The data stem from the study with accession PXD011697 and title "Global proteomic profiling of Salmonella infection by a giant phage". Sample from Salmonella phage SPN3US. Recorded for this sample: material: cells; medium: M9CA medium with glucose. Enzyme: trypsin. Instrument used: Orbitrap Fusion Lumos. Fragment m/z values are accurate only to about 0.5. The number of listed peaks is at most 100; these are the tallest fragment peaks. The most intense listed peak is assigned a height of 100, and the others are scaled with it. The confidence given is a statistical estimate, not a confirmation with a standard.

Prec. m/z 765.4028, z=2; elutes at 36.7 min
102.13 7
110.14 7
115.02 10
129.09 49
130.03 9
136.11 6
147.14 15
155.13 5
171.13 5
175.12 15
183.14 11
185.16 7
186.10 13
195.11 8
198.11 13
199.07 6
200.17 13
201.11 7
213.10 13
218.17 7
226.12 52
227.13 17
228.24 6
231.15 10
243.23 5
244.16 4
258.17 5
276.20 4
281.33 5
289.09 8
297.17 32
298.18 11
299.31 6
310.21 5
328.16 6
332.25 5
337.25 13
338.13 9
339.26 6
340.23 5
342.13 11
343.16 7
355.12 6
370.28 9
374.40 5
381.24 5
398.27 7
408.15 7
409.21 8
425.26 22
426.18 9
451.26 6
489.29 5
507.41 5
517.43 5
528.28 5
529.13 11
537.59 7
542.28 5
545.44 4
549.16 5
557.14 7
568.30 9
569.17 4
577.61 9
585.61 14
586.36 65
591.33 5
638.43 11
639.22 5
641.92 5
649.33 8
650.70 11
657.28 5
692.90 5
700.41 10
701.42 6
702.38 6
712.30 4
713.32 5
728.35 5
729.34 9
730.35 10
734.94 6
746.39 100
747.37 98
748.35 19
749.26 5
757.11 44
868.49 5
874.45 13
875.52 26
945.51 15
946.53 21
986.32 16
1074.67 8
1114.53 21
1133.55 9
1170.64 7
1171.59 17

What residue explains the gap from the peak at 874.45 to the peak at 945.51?
Between the peaks lies a gap of 71.06, matching alanine (A), for which the residue mass is 71.04.

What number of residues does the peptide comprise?
Peptide length = 13 residues.

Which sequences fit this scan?
ETEPQAKPPTIYR
Est. probability: 0.99

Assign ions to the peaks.
y1 at 175.12; y2 at 338.13; y3 at 451.26; y5 at 649.33; y6 at 746.39; y7 at 874.45; y8 at 945.51; y10 at 1170.64; b2 at 231.15; y6-H2O at 728.35; y6-NH3 at 729.34; b2-H2O at 213.10; b3-H2O at 342.13; b5-NH3 at 568.30; a1 at 102.13; a3 at 332.25; a5 at 557.14; imm Y at 136.11

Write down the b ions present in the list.
b2.